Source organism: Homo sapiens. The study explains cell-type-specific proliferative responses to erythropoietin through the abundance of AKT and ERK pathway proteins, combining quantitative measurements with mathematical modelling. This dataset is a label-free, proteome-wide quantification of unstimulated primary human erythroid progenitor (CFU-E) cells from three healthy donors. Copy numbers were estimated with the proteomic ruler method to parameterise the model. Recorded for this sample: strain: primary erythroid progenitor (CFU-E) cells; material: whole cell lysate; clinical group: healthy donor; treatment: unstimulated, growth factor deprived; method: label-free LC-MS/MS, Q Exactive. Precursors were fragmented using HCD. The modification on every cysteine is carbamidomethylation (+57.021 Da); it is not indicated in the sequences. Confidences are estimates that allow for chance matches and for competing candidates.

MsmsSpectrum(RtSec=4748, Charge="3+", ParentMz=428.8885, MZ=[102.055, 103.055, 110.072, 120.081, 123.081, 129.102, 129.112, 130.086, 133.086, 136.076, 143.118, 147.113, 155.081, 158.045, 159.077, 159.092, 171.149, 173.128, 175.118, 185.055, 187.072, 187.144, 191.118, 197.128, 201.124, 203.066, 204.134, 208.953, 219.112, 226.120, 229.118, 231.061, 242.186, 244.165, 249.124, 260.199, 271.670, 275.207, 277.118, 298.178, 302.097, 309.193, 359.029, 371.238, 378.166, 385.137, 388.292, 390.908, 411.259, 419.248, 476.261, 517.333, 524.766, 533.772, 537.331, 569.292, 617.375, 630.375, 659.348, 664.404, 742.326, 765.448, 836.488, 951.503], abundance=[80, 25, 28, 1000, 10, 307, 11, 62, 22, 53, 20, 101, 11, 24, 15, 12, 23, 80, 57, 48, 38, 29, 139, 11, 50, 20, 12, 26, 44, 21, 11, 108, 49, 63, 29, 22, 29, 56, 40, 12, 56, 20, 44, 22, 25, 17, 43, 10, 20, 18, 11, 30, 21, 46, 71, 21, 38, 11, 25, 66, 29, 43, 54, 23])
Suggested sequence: FAN(deam)DATFEIKK (confidence 0.99)
Modified residues: deamidation on N3
Monoisotopic mass: 1283.6398 Da
Intensity explained: 70%
Bond coverage: 10 of 10
Taxon: Homo sapiens
Precursor neutral mass: 1283.644 Da
Order not shown by the fragments: none
Peak annotations:
imm E 102.055
imm F 120.081
y1-H2O 129.102
y1-NH3 130.086
y1 147.113
internal AN(deam)-CO 159.077
internal AN(deam) 187.072
a2 191.118
internal N(deam)D-CO 203.066
b2 219.112
internal N(deam)D 231.061
internal IK 242.186
internal TF 249.124
y2 275.207
internal FE 277.118
internal AN(deam)D 302.097
internal TFE 378.166
y3 388.292
y8²⁺ 476.261
y4 517.333
y9-H2O²⁺ 524.766
y9²⁺ 533.772
y10²⁺ 569.292
y5 664.404
y6 765.448
y7 836.488